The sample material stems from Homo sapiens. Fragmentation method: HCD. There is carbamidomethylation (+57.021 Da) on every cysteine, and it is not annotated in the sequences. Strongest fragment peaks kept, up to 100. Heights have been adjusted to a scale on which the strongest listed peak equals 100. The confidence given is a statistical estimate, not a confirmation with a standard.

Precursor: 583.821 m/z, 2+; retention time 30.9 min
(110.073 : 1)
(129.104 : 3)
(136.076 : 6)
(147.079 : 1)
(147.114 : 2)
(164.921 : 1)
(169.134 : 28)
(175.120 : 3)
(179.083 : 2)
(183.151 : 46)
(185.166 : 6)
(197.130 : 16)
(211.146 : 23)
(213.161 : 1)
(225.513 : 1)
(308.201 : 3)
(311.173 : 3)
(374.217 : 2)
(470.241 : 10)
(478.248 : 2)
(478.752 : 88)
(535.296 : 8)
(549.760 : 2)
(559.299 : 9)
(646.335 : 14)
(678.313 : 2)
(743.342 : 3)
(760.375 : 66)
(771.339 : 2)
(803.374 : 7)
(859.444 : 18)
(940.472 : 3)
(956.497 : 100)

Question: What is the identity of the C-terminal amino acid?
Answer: Arginine (R)

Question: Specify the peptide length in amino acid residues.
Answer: Peptide length = 11 residues.

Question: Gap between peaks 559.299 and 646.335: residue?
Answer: Gap: 87.036 | Match: serine (S) | Residue mass: 87.032

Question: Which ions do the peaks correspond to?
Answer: 169.134 internal PV-CO | 175.120 y1 | 183.151 a2 | 197.130 internal PV | 211.146 b2 | 308.201 b3 | 311.173 internal PVN | 374.217 y3 | 470.241 y9-NH3++ | 478.752 y9++ | 535.296 y10++ | 559.299 y5 | 646.335 y6 | 743.342 y7-NH3 | 760.375 y7 | 859.444 y8 | 956.497 y9

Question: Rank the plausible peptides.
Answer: PLPVNSGQAQR
Match confidence: high

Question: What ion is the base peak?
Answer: Assignment for m/z 956.497: y9, i.e. the last 9 residues (PVNSGQAQR), charge 1+.